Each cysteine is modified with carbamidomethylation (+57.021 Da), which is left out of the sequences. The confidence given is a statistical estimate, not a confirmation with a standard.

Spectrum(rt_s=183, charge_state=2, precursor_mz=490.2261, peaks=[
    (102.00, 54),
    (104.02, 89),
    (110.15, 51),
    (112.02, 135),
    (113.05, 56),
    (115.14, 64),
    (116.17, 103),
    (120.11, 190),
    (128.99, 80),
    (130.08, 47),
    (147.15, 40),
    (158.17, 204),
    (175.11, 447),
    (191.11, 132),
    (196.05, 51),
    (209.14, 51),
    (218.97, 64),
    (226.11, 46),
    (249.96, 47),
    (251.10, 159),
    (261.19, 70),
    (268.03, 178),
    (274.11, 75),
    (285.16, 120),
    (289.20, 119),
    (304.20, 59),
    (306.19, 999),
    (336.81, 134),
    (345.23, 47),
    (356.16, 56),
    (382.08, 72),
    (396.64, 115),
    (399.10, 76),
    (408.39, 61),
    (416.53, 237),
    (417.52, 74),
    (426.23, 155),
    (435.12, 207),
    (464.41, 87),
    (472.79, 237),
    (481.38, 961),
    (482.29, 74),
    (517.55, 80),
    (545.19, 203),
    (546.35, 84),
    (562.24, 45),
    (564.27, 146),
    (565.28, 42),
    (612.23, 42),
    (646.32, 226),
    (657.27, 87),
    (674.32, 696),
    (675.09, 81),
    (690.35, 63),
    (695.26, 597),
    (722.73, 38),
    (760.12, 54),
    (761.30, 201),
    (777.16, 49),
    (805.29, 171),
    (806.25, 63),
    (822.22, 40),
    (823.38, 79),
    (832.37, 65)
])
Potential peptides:
#1 QRMEEMR | 99%
Modified residues: none | Formula: C37H66N14O13S2 | Precursor error: +0.1 ppm | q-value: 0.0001 | Residues whose order the peaks leave open: none
What each peak is: y1 at 175.11 | y2 at 306.19 | y3 at 435.12 | y4 at 564.27 | y5 at 695.26 | y6^2 at 426.23 | b2 at 285.16 | b4 at 545.19 | b5 at 674.32 | b6 at 805.29 | y1-NH3 at 158.17 | y2-NH3 at 289.20 | b3-NH3 at 399.10 | b5-NH3 at 657.27 | a5 at 646.32 | parent-H2O^2 at 481.38 | M immonium at 104.02 | b4 13C at 546.35 | y4 13C at 565.28 | b6 13C at 806.25

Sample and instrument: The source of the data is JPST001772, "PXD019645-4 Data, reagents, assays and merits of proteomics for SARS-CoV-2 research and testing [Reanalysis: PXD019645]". Peptides were produced with trypsin as the protease. Data were collected on Orbitrap Fusion Lumos. Expect fragment mass errors of up to 0.5 m/z.